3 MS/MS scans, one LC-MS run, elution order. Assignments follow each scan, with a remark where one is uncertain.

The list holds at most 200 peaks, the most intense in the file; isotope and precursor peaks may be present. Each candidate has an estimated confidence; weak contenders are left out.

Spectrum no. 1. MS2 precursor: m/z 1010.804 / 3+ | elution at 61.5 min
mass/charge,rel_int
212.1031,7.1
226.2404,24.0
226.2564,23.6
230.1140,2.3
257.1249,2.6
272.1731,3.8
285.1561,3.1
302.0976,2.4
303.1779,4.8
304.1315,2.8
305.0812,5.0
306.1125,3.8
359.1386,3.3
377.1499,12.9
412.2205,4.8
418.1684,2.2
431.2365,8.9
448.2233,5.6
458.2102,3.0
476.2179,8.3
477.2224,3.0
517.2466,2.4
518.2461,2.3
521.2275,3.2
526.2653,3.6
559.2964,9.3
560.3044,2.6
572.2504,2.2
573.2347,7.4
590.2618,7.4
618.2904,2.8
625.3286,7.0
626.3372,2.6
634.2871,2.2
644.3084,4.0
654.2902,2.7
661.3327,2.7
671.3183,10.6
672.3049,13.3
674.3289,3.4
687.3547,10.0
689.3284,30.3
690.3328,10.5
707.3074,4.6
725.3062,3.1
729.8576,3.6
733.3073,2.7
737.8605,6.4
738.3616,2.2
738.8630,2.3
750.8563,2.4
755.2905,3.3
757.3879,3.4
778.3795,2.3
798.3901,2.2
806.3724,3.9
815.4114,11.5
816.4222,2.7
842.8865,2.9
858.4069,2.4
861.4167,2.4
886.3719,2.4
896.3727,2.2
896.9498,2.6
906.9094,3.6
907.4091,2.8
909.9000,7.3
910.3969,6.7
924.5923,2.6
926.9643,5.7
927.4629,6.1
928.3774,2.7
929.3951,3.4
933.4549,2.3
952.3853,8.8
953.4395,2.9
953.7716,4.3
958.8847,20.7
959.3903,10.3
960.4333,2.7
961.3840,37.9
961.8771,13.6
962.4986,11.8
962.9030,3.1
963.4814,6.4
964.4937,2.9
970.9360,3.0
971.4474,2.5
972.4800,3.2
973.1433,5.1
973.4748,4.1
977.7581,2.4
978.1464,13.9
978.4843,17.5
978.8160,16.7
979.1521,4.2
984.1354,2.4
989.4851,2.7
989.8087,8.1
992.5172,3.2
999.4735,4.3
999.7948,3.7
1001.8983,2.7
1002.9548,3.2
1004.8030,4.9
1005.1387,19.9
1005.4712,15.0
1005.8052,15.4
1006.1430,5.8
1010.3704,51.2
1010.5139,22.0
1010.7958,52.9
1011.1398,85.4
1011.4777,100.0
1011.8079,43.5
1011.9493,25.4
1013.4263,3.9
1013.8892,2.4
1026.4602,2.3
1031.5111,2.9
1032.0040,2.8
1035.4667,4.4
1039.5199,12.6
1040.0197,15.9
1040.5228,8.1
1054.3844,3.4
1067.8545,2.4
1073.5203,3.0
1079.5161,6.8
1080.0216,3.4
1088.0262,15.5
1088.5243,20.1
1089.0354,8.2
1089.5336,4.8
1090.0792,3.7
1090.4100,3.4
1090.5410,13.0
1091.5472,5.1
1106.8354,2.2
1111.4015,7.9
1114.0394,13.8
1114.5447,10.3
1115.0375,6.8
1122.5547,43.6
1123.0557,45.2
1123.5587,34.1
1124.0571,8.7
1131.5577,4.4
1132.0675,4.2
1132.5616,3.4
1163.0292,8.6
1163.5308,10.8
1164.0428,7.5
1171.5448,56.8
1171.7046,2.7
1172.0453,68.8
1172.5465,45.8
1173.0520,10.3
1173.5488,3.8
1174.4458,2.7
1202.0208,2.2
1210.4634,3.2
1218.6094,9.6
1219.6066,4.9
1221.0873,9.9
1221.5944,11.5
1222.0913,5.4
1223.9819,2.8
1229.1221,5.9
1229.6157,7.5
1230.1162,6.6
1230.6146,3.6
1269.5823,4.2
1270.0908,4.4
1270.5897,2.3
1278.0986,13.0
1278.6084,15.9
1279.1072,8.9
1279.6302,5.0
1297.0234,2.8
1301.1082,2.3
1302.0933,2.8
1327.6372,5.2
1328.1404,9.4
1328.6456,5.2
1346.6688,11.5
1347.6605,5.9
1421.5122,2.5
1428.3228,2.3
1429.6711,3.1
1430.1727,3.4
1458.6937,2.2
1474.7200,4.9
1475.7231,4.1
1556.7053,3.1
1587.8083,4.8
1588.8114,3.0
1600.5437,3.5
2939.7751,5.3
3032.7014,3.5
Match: ATGM[Oxidation]VNVPS[Phospho]PQHQIQQQQFQQQQQR, probability 0.99
Molecular formula: C123H197N42O44PS
Assignments: 303.1779 (y2), 431.2365 (y3), 559.2964 (y4), 687.3547 (y5), 815.4114 (y6), 1090.5410 (y8), 1218.6094 (y9), 1346.6688 (y10), 1474.7200 (y11), 737.8605 (y11(2+)), 1587.8083 (y12), 926.9643 (y14(2+)), 1039.5199 (y16(2+)), 1171.5448 (y18(2+)), 1221.0873 (y19(2+)), 1278.0986 (y20(2+)), 1327.6372 (y21(2+)), 1429.6711 (y23(2+)), 953.4395 (y23(3+)), 230.1140 (b3), 377.1499 (b4), 476.2179 (b5), 590.2618 (b6), 689.3284 (b7), 1556.7053 (b14), 842.8865 (b15(2+)), 906.9094 (b16(2+)), 970.9360 (b17(2+)), 798.3901 (y6-NH3), 1073.5203 (y8-NH3), 1122.5547 (y18-H3PO4(2+)), 1163.0292 (y18-NH3(2+)), 1229.1221 (y20-H3PO4(2+)), 1269.5823 (y20-NH3(2+)), 212.1031 (b3-H2O), 359.1386 (b4-H2O), 412.2205 (b5-CH4SO), 458.2102 (b5-H2O), 526.2653 (b6-CH4SO), 572.2504 (b6-H2O), 573.2347 (b6-NH3), 625.3286 (b7-CH4SO), 671.3183 (b7-H2O), 672.3049 (b7-NH3), 729.8576 (b14-H3PO4(2+)), 1026.4602 (b18-NH3(2+)), 448.2233 (a5), 661.3327 (a7), 978.1464 (parent-H3PO4(3+)), 1004.8030 (parent-H2O(3+)), 1005.1387 (parent-NH3(3+)), 257.1249 (internal-QQ), 304.1315 (internal-GM[Oxidation]V), 306.1125 (internal-TGM[Oxidation]), 755.2905 (internal-PS[Phospho]PQHQ), 477.2224 (b5 13C), 560.3044 (y4 13C), 626.3372 (b7-CH4SO 13C), 690.3328 (b7 13C), 738.3616 (y11(2+) 13C), 738.8630 (y11(2+) 13C2), 816.4222 (y6 13C), 907.4091 (b16(2+) 13C), 927.4629 (y14(2+) 13C), 953.7716 (y23(3+) 13C), 978.4843 (parent-H3PO4(3+) 13C), 978.8160 (parent-H3PO4(3+) 13C2), 979.1521 (parent-H3PO4(3+) 13C3), 1005.4712 (parent-NH3(3+) 13C), 1005.8052 (parent-NH3(3+) 13C2), 1006.1430 (parent-NH3(3+) 13C3), 1040.0197 (y16(2+) 13C), 1040.5228 (y16(2+) 13C2), 1091.5472 (y8 13C), 1123.0557 (y18-H3PO4(2+) 13C), 1123.5587 (y18-H3PO4(2+) 13C2), 1124.0571 (y18-H3PO4(2+) 13C3), 1163.5308 (y18-NH3(2+) 13C), 1172.0453 (y18(2+) 13C), 1172.5465 (y18(2+) 13C2), 1173.0520 (y18(2+) 13C3), 1219.6066 (y9 13C), 1221.5944 (y19(2+) 13C), 1222.0913 (y19(2+) 13C2), 1229.6157 (y20-H3PO4(2+) 13C), 1230.1162 (y20-H3PO4(2+) 13C2), 1230.6146 (y20-H3PO4(2+) 13C3), 1270.0908 (y20-NH3(2+) 13C), 1270.5897 (y20-NH3(2+) 13C2), 1278.6084 (y20(2+) 13C), 1279.1072 (y20(2+) 13C2), 1328.1404 (y21(2+) 13C), 1328.6456 (y21(2+) 13C2), 1347.6605 (y10 13C), 1430.1727 (y23(2+) 13C), 1475.7231 (y11 13C), 1588.8114 (y12 13C)

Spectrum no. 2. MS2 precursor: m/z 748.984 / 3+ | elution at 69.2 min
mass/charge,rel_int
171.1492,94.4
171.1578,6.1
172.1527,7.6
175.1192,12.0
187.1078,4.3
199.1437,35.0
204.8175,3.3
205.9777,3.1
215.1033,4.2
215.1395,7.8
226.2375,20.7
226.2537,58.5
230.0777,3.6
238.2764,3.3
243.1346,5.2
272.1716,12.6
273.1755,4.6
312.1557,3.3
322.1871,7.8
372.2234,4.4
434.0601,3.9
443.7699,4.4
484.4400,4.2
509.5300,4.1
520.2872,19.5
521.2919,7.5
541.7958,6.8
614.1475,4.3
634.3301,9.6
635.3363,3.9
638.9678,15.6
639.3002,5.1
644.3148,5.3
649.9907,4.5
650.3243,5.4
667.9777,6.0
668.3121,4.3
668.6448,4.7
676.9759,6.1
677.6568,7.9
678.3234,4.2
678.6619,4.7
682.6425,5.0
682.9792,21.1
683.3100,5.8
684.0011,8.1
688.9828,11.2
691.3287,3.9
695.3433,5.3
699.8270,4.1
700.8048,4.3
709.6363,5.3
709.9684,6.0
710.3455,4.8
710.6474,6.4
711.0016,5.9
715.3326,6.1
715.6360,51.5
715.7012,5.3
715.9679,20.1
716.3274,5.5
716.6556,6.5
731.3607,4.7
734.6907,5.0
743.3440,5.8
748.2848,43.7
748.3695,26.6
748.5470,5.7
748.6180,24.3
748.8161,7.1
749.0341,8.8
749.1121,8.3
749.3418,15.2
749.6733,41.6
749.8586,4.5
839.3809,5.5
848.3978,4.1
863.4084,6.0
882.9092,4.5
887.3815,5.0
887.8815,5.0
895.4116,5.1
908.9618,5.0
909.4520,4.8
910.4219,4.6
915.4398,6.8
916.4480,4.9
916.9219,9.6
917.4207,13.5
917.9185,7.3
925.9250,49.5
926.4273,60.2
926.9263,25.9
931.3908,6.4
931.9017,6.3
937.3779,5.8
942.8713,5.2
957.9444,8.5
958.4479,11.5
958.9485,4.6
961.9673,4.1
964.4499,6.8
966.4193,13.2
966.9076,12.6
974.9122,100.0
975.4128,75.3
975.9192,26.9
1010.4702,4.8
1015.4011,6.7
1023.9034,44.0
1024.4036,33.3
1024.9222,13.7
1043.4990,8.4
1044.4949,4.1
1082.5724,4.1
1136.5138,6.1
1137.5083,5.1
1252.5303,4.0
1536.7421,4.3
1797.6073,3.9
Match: VVSSS[Phospho]RLSDGS[Phospho]FDNNPTFR, probability 0.25; alternatively VVSSS[Phospho]RLS[Phospho]DGSFDNNPTFR, probability 0.20; alternatively VVSSSRLS[Phospho]DGS[Phospho]FDNNPTFR, probability 0.20; alternatively VVSS[Phospho]SRLSDGS[Phospho]FDNNPTFR, probability 0.10
The doubt is over which residue is modified.
Assignments under the best match: 175.1192 (y1), 322.1871 (y2), 520.2872 (y4), 634.3301 (y5), 863.4084 (y7), 1010.4702 (y8), 1023.9034 (y17(2+)), 199.1437 (b2), 1136.5138 (y10-H3PO4), 931.3908 (y16-H3PO4(2+)), 974.9122 (y17-H3PO4(2+)), 171.1492 (a2), 716.3274 (parent-H3PO4(3+)), 172.1527 (a2 13C), 521.2919 (y4 13C), 635.3363 (y5 13C), 716.6556 (parent-H3PO4(3+) 13C), 975.4128 (y17-H3PO4(2+) 13C), 975.9192 (y17-H3PO4(2+) 13C2), 1024.4036 (y17(2+) 13C), 1137.5083 (y10-H3PO4 13C)

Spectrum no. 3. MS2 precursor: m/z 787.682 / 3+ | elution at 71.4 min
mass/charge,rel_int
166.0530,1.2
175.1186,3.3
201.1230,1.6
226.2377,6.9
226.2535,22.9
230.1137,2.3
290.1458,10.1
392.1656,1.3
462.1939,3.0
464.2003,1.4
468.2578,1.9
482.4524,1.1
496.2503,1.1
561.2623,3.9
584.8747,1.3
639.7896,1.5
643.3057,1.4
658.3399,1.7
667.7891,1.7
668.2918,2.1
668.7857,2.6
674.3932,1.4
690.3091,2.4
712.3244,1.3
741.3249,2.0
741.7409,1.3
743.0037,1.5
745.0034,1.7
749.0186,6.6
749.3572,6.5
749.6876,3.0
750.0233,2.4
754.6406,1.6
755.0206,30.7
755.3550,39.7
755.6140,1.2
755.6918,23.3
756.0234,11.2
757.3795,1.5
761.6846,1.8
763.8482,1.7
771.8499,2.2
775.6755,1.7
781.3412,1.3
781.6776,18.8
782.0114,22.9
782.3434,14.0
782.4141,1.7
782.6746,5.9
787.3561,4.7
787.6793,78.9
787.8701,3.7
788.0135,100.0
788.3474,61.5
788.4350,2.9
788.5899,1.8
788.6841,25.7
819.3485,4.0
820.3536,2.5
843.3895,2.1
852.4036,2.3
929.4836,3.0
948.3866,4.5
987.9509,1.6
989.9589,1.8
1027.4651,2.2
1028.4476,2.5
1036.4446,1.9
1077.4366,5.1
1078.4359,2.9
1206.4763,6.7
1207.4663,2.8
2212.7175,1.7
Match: ERLS[Phospho]SLNFKEEEEEVGDDR, probability 0.60; alternatively ERLSS[Phospho]LNFKEEEEEVGDDR, probability 0.35
The doubt is over which residue is modified.
Assignments under the best match: 175.1186 (y1), 290.1458 (y2), 462.1939 (y4), 561.2623 (y5), 690.3091 (y6), 819.3485 (y7), 948.3866 (y8), 1077.4366 (y9), 1206.4763 (y10), 667.7891 (y11(2+)), 741.3249 (y12(2+)), 1027.4651 (b8), 771.8499 (b12(2+)), 1036.4446 (b17(2+)), 468.2578 (b4-H3PO4), 782.4141 (b7-H3PO4), 929.4836 (b8-H3PO4), 658.3399 (b11-H3PO4(2+)), 755.0206 (parent-H3PO4(3+)), 781.6776 (parent-H2O(3+)), 787.6793 (parent(3+)), 201.1230 (internal-SL), 668.2918 (y11(2+) 13C), 755.3550 (parent-H3PO4(3+) 13C), 755.6918 (parent-H3PO4(3+) 13C2), 756.0234 (parent-H3PO4(3+) 13C3), 782.0114 (parent-H2O(3+) 13C), 782.3434 (parent-H2O(3+) 13C2), 782.6746 (parent-H2O(3+) 13C3), 788.0135 (parent(3+) 13C), 788.3474 (parent(3+) 13C2), 788.6841 (parent(3+) 13C3), 820.3536 (y7 13C), 1078.4359 (y9 13C)

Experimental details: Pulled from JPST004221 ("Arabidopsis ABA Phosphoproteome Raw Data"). The sample derives from Arabidopsis thaliana. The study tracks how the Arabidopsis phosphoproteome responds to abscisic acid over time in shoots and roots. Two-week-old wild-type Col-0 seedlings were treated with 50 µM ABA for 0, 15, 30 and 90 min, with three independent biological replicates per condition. Experimental condition: strain: Col-0; genotype: wild type; material: root; treatment: abscisic acid (ABA); dose: 50 µM; time: 0 min; extract: phosphopeptide enrichment (HAMMOC). For digestion, trypsin was used. Instrument: Q Exactive, HCD.